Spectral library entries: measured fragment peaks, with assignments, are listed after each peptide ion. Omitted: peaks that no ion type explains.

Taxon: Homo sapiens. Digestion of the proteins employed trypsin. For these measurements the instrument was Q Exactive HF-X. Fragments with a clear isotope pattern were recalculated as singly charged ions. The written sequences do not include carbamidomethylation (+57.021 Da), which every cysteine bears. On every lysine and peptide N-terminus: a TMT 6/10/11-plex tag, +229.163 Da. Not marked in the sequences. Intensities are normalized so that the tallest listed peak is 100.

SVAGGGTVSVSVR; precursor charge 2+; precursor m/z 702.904
1404.805 [100] = precursor, 230.171 [41] = whole tag, 317.203 [27] = b1, 175.120 [23] = y1, 945.520 [12] = b9, 759.423 [11] = b7,
416.271 [10] = b2, 918.503 [7] = y10, 693.899 [6] = precursor-H2O++, 158.093 [5] = y1-NH3
Certainty: secure

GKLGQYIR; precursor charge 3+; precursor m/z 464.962
230.171 [100] = whole tag, 175.119 [81] = y1, 1392.876 [74] = precursor, 942.616 [67] = b5, 136.076 [56] = imm(Y), 1077.685 [40] = a6,
914.621 [33] = a5, 1105.680 [30] = b6, 158.093 [18] = y1-NH3, 814.557 [18] = b4, 112.087 [9] = imm(R-NH3), 636.348 [8] = y5,
644.451 [8] = b2
Certainty: secure

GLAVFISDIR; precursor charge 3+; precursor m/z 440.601
288.204 [100] = y2, 471.314 [87] = b3, 120.081 [80] = imm(F), 570.383 [48] = b4, 400.277 [38] = b2, 490.263 [22] = y4,
175.119 [22] = y1, 603.348 [15] = y5, 443.319 [14] = a3, 542.388 [14] = a4, 372.282 [11] = a2, 233.165 [10] = int(FI-CO),
717.451 [9] = b5, 271.177 [9] = y2-NH3, 750.417 [9] = y6, 287.192 [8] = b1, 230.171 [7] = whole tag, 201.124 [4] = int(IS),
158.093 [4] = y1-NH3, 403.231 [4] = y3, 689.456 [4] = a5, 316.151 [3] = int(ISD), 261.161 [2] = int(FI), 473.236 [2] = y4-NH3,
386.204 [1] = y3-NH3, 298.140 [1] = int(ISD-H2O), 203.067 [1] = int(SD), 112.087 [1] = imm(R-NH3)
Certainty: secure